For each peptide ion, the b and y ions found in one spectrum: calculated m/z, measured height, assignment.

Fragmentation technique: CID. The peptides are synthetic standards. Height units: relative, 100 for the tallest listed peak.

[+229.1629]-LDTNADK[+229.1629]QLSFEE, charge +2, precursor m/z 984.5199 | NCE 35
343.2543 6 b1
458.2812 35 b2
559.3289 5 b3
608.8505 9 b7++
672.8798 35 b8++
673.3718 24 b4
729.4219 51 b9++
744.4089 8 b5
752.3461 2 y6
755.8830 3 y11++
772.9379 48 b10++
813.3964 3 y12++
846.4720 28 b11++
859.4359 100 b6
910.9933 79 b12++
1109.6040 81 y7
1216.6937 7 b7
1224.6310 9 y8
1295.6681 7 y9
1344.7523 5 b8
1409.7109 4 y10
1457.8364 3 b9
1510.7587 24 y11
1544.8684 1 b10
1625.7856 8 y12

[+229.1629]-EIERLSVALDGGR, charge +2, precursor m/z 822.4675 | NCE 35
289.1619 57 y3
359.2128 8 b1
387.7089 4 y8++
404.1888 2 y4
444.2509 2 y9++
472.2969 5 b2
517.2729 2 y5
522.3015 7 y10++
528.8162 2 b7++
564.3347 3 b8++
586.8228 1 y11++
588.3100 3 y6
601.3395 20 b3
620.8768 2 b9++
643.3647 37 y12++
678.3903 39 b10++
687.3784 2 y7
706.9009 12 b11++
735.4117 12 b12++
757.4406 8 b4
774.4105 6 y8
870.5247 4 b5
887.4945 12 y9
957.5566 3 b6
1043.5956 6 y10
1056.6251 4 b7
1127.6622 3 b8
1172.6382 1 y11
1240.7462 5 b9
1285.7223 1 y12
1355.7732 100 b10
1469.8162 6 b12

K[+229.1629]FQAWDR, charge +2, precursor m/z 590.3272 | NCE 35
175.1190 18 y1
274.1348 2 y4++
290.1459 2 y2
352.7183 2 b4++
445.7579 2 b5++
476.2252 5 y3
503.2714 3 b6++
505.3336 28 b2
547.2623 9 y4
633.3922 31 b3
675.3209 6 y5
704.4293 49 b4
822.3893 4 y6
890.5086 18 b5
1005.5355 100 b6

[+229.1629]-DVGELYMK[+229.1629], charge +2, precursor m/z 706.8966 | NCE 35
345.1971 78 b1
376.2757 42 y1
444.2656 34 b2
501.2870 23 b3
507.3162 51 y2
534.8017 2 y7++
630.3297 100 b4
670.3796 63 y3
743.4137 52 b5
783.4636 66 y4
906.4770 41 b6
912.5062 15 y5
969.5276 77 y6
1037.5175 25 b7
1068.5961 45 y7

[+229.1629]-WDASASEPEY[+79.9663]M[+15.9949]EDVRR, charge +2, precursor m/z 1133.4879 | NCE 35
331.2201 2 y2
416.2495 8 b1
430.2885 36 y3
531.2765 100 b2
545.3154 8 y4
602.3136 14 b3
645.7629 9 y9++
674.3580 5 y5
689.3456 11 b4
710.2842 2 y10++
760.3827 15 b5
789.3187 3 y12++
821.3934 5 y6
832.8347 3 y13++
847.4147 14 b6
868.3533 8 y14++
925.8668 4 y15++
976.4573 85 b7
1046.4320 24 b15++
1064.4231 24 y7
1073.5101 6 b8
1193.4657 9 y8
1202.5527 23 b9
1290.5184 42 y9
1419.5610 7 y10
1445.5824 2 b10
1506.5930 8 y11
1577.6301 5 y12
1592.6178 3 b11
1664.6622 4 y13
1721.6604 5 b12
1735.6993 40 y14
1836.6873 28 b13
1850.7262 3 y15
1935.7557 2 b14

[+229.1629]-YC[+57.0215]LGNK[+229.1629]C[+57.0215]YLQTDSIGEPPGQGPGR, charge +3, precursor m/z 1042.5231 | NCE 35
386.2146 2 y4
393.2336 2 b1
553.2642 3 b2
571.2947 5 y6
597.8389 3 b6++
666.3483 3 b3
668.3475 4 y7
677.8542 3 b7++
723.3697 1 b4
748.3604 8 y15++
759.3859 5 b8++
765.4002 81 y8
815.9279 10 b9++
837.4127 3 b5
879.9572 13 b10++
894.4428 3 y9
930.4811 9 b11++
951.4643 18 y10
966.4495 2 y18++
987.9945 78 b12++
1031.5105 4 b13++
1064.5483 4 y11
1088.0526 16 b14++
1116.5634 13 b15++
1151.5803 27 y12
1181.0846 100 b16++
1194.6705 2 b6
1202.0999 1 y20++
1229.6110 3 b17++
1230.6106 7 y21++
1266.6073 5 y13
1287.1526 3 y22++
1306.6481 1 b19++
1354.7012 1 b7
1367.6550 16 y14
1370.6774 4 b20++
1476.2252 3 b23++
1495.7135 4 y15
1517.7645 2 b8
1608.7976 3 y16
1630.8486 2 b9
1771.8610 1 y17

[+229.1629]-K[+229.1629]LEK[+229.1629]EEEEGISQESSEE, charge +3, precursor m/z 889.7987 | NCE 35
364.1351 1 y3
415.2810 5 b3++
451.1671 4 y4
580.2097 4 y5
587.4281 8 b1
593.9100 5 b4++
658.4313 15 b5++
700.5121 3 b2
708.2682 4 y6
722.9526 18 b6++
787.4739 27 b7++
795.3003 12 y7
829.5547 10 b3
851.9952 53 b8++
908.3843 1 y8
919.9207 1 y14++
937.0479 100 b10++
965.4058 7 y9
980.5639 16 b11++
984.4420 3 y15++
1040.9840 1 y16++
1044.5933 22 b12++
1094.4484 4 y10
1109.1145 69 b13++
1152.6305 30 b14++
1186.8126 5 b4
1196.1465 18 b15++
1223.4910 1 y11
1260.6678 8 b16++

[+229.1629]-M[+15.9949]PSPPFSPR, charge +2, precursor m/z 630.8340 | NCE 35
272.1717 5 y2
350.6925 1 y6++
359.2037 7 y3
377.2056 54 b1
394.2085 5 y7++
442.7349 19 y8++
474.2584 2 b2
561.2904 9 b3
603.3250 21 y5
700.3777 13 y6
755.3959 5 b5
787.4097 2 y7
884.4625 100 y8
902.4644 11 b6
989.4964 13 b7
1086.5492 7 b8

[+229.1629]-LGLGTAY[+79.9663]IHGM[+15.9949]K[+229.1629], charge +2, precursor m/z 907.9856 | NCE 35
343.2543 39 b1
376.2757 72 y1
400.2757 39 b2
513.3598 87 b3
523.3112 14 y2
537.2562 3 y6++
570.3813 38 b4
572.7748 3 y7++
580.3326 68 y3
618.3230 2 b9++
646.8337 8 b10++
651.8094 19 y9++
671.4290 42 b5
708.3514 9 y10++
717.3915 50 y4
720.3514 6 b11++
736.8621 28 y11++
742.4661 30 b6
830.4756 100 y5
985.4957 40 b7
1073.5052 21 y6
1098.5798 47 b8
1144.5424 29 y7
1235.6387 91 b9
1245.5901 17 y8
1292.6602 22 b10
1302.6115 65 y9
1415.6956 15 y10
1439.6956 42 b11
1472.7170 31 y11